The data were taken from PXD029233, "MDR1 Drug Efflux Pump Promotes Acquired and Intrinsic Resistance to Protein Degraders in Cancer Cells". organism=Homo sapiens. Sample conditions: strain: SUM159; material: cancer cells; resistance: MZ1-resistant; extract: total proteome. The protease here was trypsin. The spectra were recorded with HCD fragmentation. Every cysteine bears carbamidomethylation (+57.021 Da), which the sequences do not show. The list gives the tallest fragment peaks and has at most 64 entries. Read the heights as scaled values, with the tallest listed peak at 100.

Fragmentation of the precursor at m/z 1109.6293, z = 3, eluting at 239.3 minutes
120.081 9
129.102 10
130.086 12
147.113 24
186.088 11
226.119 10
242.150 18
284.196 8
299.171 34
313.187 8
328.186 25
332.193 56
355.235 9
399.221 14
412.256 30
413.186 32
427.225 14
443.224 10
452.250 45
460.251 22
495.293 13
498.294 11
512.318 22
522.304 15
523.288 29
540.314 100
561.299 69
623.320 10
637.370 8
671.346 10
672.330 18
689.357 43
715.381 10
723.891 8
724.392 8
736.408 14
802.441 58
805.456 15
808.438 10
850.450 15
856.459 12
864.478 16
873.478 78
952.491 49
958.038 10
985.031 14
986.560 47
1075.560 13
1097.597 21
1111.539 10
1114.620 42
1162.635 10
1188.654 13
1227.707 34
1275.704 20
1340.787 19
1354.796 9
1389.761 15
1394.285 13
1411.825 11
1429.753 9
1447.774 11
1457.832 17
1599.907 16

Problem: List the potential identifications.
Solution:
  QGLLGAPPAM(+15.99)PLLNGPALSTALLQLALQTQGQK [confident, 99%]

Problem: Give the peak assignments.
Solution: y1-18 129.102 | y1-17 130.086 | y1 147.113 | b2 186.088 | internal GAP 226.119 | internal LQ 242.150 | internal GLL 284.196 | b3 299.171 | internal QLA 313.187 | y3 332.193 | internal LLQ 355.235 | b4 412.256 | internal PPAM(+15.99) 413.186 | y4-17 443.224 | b5-17 452.250 | y4 460.251 | internal PLLNG 495.293 | a6 512.318 | b6-18 522.304 | b6-17 523.288 | b6 540.314 | y5 561.299 | internal PPAM(+15.99)PL 623.320 | b7 637.370 | y6-18 671.346 | y6-17 672.330 | y6 689.357 | y7 802.441 | b9 805.456 | y8-17 856.459 | y8 873.478 | b10 952.491 | y9 986.560 | y10-17 1097.597 | y10 1114.620 | b12 1162.635 | y11 1227.707 | b13 1275.704 | y12 1340.787 | b14 1389.761 | y27^2 1394.285 | y13 1411.825 | b15-17 1429.753 | y15 1599.907

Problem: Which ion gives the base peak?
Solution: At m/z 540.314 the ion is b6, which denotes the first 6 residues (QGLLGA), charge 1+.